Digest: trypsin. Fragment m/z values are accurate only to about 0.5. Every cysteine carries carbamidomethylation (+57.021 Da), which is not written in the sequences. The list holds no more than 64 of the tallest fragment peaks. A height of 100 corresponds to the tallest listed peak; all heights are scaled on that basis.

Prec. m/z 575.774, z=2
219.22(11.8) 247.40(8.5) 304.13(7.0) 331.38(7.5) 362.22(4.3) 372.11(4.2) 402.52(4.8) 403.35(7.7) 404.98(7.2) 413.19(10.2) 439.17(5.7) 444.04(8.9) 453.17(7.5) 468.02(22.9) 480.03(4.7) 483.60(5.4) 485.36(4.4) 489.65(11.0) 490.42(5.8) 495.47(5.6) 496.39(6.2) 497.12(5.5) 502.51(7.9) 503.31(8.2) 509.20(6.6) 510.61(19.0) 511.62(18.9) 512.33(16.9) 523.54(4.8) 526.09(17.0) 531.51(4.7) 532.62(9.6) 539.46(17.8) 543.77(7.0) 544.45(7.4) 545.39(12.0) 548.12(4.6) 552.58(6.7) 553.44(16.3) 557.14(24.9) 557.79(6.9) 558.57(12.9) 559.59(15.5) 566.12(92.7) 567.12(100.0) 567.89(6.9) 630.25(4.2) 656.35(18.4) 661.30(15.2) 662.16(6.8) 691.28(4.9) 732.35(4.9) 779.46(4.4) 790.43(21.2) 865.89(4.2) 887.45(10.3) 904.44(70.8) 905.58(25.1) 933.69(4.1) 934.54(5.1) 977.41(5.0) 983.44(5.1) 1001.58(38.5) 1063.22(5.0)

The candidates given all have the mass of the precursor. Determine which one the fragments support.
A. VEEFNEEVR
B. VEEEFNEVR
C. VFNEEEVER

C, sequence VFNEEEVER. Count the b and y ions that match: 3 for A, 2 for B and 11 for C.

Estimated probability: 99%
Fragment ions: y2 +ER = 304.13, y3 +V = 403.35, y5 +EE = 661.30, y5²⁺ = 331.38, y6 +E = 790.43, y7 +N = 904.44, b2 +VF = 247.40, y7-NH3 = 887.45, a2 = 219.22, prec-H2O²⁺ = 567.12, y5 M+1 = 662.16, y7 M+1 = 905.58